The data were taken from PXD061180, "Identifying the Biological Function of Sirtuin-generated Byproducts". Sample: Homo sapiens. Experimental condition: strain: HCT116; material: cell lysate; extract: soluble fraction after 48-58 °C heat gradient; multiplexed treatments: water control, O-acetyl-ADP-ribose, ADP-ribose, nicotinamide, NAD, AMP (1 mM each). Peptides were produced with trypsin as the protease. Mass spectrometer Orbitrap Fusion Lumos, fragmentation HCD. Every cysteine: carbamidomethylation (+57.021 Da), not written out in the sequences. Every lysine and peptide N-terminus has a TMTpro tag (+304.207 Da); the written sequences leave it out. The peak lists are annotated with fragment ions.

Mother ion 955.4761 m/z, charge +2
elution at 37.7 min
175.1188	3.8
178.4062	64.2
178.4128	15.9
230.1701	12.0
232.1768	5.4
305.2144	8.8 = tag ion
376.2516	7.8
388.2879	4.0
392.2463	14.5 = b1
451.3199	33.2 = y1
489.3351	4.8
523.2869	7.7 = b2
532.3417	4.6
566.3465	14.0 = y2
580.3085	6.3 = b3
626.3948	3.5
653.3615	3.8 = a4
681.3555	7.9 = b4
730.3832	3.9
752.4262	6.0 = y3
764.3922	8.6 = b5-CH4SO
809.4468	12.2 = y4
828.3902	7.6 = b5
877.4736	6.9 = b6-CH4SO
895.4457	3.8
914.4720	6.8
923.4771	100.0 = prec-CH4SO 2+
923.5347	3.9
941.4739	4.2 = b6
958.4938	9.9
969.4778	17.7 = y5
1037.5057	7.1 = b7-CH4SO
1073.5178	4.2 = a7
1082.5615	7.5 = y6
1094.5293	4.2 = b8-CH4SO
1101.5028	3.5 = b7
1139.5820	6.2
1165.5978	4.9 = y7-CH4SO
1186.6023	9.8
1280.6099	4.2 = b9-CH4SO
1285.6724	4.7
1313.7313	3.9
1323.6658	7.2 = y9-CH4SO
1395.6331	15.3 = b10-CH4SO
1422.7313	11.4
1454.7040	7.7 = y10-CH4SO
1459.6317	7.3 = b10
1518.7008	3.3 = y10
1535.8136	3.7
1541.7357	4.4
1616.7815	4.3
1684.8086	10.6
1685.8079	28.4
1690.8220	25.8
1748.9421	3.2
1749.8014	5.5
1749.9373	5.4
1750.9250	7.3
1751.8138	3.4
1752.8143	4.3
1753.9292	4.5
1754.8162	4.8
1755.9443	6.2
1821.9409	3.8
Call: SMGTM[Oxidation]ICGWDK
Assignment confidence: 99%
Next best: none close
Modified residues: oxidation on M5
Theoretical neutral mass: 1908.9393 Da
Precursor mass error: -0.9 ppm
Explained intensity: 52%
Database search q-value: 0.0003
From protein: Proteasome subunit beta type-5 (PSMB5, P28074)
Organism: Homo sapiens